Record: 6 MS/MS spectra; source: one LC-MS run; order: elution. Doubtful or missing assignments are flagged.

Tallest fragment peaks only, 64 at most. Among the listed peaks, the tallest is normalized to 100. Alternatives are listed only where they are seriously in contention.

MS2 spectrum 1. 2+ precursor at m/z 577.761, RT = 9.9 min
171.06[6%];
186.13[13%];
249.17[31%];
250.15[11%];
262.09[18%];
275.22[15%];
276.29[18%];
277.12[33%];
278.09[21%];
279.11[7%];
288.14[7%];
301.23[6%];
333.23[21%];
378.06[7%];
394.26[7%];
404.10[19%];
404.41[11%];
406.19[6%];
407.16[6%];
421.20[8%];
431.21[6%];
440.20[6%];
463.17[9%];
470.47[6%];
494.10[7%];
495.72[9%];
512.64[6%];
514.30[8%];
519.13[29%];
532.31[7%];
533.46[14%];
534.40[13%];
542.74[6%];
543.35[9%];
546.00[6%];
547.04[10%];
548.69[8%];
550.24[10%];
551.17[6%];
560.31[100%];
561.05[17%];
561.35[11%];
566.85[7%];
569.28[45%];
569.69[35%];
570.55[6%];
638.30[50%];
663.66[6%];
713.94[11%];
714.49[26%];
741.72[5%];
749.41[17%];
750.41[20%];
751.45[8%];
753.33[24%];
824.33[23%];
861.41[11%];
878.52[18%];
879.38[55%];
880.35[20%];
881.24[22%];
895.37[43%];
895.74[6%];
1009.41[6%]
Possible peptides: {"FEESEEEKK": "very strong, 98%"}
Matched intensity: 21%
Peak assignments: a2 = 249.17; y2 = 275.22; b2 = 277.12; a3 = 378.06; y3 = 404.41; b3 = 406.19; y4 = 533.46; p-NH3^2 = 569.69; y6 = 749.41; y7-NH3 = 861.41; y7 = 878.52; b7 = 880.35

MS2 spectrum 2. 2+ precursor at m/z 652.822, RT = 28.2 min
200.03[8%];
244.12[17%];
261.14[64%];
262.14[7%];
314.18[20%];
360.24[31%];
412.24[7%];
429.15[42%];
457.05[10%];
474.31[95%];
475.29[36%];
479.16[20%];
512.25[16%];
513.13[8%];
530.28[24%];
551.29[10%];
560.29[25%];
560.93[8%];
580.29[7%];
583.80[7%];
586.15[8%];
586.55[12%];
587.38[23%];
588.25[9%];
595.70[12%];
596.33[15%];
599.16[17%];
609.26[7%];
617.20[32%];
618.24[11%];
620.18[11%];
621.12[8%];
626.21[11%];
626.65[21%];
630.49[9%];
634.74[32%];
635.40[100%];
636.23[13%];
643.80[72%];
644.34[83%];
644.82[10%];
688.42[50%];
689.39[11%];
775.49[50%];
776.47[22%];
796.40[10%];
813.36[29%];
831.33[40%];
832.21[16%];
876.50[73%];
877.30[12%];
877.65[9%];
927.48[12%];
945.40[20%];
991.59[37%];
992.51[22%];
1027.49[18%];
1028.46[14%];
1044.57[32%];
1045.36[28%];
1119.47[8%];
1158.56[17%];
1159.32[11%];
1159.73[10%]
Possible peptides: {"GGAQDTSTLNVNK": "very strong, 99%"}
Matched intensity: 65% | Protein: cGMP-dependent protein kinase (AB1Y20_012674, A0AB34ILH4) | Protein positions: 251-263 | Organism: Prymnesium parvum
Peak assignments: y2-NH3 = 244.12; y2 = 261.14; b4 = 314.18; y3 = 360.24; b5-NH3 = 412.24; b5 = 429.15; y4 = 474.31; y4 13C = 475.29; b6-H2O = 512.25; b6 = 530.28; y10^2 = 560.29; y5 = 587.38; y5 13C = 588.25; b7 = 617.20; b7 13C = 618.24; p-H2O^2 = 643.80; y6 = 688.42; y6 13C = 689.39; y7 = 775.49; y7 13C = 776.47; b9-H2O = 813.36; b9 = 831.33; b9 13C = 832.21; y8 = 876.50; b10-H2O = 927.48; b10 = 945.40; y9 = 991.59; y9 13C = 992.51; b11-NH3 = 1027.49; b11-NH3 13C = 1028.46; b11 = 1044.57; y10 = 1119.47; b12 = 1158.56

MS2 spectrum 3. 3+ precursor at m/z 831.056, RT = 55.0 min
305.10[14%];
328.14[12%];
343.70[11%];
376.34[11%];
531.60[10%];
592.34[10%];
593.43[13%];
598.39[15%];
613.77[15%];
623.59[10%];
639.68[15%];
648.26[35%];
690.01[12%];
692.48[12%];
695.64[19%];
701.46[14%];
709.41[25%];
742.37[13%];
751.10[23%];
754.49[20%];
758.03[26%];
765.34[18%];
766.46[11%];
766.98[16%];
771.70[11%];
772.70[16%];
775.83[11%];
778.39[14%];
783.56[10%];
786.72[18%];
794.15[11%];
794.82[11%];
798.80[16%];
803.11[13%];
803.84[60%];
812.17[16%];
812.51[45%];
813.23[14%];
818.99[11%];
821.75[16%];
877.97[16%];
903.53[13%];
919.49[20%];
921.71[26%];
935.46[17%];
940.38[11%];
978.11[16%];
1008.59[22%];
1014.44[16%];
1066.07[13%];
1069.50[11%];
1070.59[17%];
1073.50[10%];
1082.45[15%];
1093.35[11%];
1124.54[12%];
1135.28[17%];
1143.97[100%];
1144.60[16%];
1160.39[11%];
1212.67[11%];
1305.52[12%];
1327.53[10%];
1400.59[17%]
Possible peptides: {"AAAFDSSSSALSTPNPTTSHGSGNVK": "weak, 60%"}
Peak assignments: y13^2 = 648.26; y15^2 = 742.37; y16^2 = 798.80; b17^2 = 803.84; y18^2 = 877.97; y19^2 = 921.71; y21^2 or b11 = 1008.59; y22^2 = 1066.07

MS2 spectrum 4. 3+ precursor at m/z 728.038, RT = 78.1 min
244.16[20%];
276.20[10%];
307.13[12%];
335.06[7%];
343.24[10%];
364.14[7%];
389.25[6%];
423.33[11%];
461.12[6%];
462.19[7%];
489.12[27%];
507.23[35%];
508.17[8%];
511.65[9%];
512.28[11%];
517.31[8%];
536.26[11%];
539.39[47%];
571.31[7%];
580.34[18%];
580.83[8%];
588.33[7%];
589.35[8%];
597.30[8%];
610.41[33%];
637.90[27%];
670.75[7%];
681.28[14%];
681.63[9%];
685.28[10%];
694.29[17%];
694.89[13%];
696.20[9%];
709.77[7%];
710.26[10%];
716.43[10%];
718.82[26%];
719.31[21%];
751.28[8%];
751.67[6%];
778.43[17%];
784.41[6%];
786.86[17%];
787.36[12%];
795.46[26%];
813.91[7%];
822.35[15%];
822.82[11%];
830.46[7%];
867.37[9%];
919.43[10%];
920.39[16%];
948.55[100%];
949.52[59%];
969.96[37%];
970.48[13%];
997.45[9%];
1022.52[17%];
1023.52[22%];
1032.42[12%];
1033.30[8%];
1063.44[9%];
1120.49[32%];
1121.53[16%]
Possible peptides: {"IGERPSEGGFEDLNAAPVVPK": "strong, 90%"}
Matched intensity: 39% | Protein: Non-haem dioxygenase N-terminal domain-containing protein (AB1Y20_018799, A0AB34JQS0) | Protein positions: 131-151 | Organism: Prymnesium parvum
Peak assignments: y2 = 244.16; y3 = 343.24; b10-H2O^2 or b10-NH3^2 = 507.23; y10^2 = 512.28; b5-NH3 = 536.26; y5 = 539.39; b11-H2O^2 = 571.31; b11^2 = 580.34; y6 = 610.41; b12^2 = 637.90; y7 = 681.28; b13-H2O^2 = 685.28; b13^2 = 694.29; b15^2 = 786.86; y8 = 795.46; b16^2 = 822.35; b18^2 = 920.39; b19^2 = 969.96; y19-H2O^2 = 997.45; y10 = 1023.52

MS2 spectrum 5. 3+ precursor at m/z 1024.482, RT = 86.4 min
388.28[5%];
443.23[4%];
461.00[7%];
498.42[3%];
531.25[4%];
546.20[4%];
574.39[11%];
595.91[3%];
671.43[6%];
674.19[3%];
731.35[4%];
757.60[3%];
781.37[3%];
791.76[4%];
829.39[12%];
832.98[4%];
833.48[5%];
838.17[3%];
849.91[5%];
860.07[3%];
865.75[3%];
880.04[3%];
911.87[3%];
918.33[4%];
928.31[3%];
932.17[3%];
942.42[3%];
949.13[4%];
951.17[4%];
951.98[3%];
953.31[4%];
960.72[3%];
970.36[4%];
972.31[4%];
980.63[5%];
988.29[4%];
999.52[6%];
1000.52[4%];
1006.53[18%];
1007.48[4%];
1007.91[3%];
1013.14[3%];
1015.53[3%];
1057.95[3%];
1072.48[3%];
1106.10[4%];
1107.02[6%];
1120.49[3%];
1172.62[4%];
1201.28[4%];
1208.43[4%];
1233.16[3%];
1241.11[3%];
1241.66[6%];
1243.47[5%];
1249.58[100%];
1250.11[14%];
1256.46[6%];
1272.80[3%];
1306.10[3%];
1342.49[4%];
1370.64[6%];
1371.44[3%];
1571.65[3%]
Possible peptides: {"AEMELPGNDEQASKAEENEAEQGIILGAK": "strong, 90%"}
Matched intensity: 38% | Protein: TRAF3-interacting protein 1 (AB1Y20_009380, A0AB34K6D4) | Protein positions: 292-320 | Organism: Prymnesium parvum
Peak assignments: y4 = 388.28; b4-H2O = 443.23; b5 = 574.39; y10 = 999.52; y10 13C = 1000.52; b20^2 = 1072.48; y22^2 = 1172.62; y24^2 = 1249.58; y25^2 = 1306.10; y26^2 = 1370.64

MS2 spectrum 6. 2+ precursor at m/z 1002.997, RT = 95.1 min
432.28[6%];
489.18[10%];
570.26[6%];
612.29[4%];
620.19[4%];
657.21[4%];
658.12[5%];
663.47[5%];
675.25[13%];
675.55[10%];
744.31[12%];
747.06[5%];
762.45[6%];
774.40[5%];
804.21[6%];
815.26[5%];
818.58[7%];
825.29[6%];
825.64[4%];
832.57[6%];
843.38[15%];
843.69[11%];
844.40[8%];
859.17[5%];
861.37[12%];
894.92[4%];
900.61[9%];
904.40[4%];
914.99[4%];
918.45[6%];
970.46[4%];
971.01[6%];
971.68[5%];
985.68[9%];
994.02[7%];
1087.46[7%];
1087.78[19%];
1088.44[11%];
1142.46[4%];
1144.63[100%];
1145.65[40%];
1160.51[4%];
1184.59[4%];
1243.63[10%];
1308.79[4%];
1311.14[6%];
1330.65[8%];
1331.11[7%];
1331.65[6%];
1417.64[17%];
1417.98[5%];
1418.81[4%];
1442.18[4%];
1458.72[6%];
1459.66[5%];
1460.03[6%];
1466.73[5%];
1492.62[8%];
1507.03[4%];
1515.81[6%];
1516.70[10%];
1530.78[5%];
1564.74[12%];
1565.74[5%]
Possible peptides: {"EVLVM[Oxidation]SSVGPWESVGGDIK": "very strong, 99%"}
Matched intensity: 58%
Peak assignments: y4 = 432.28; y5 = 489.18; b6 or y7 = 675.25; b7-H2O = 744.31; b7 = 762.45; y8 = 804.21; y16^2 = 832.57; b8-H2O = 843.38; b8 = 861.37; b9-H2O = 900.61; b9 = 918.45; p-H2O^2 = 994.02; y10 = 1087.78; y11 = 1144.63; y11 13C = 1145.65; y12 = 1243.63; y13 or b12 = 1330.65; y14 or b13 = 1417.64; b14 = 1516.70; y15 = 1564.74; y15 13C = 1565.74

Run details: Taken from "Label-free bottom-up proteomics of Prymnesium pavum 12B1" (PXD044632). The sample is from Prymnesium parvum. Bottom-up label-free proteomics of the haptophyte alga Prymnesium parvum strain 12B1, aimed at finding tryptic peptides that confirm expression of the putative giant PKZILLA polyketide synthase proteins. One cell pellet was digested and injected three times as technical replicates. The protease used was trypsin. Instrument and fragmentation method: Orbitrap Fusion, CID. The fragment scans are low resolution (about ±0.5 m/z).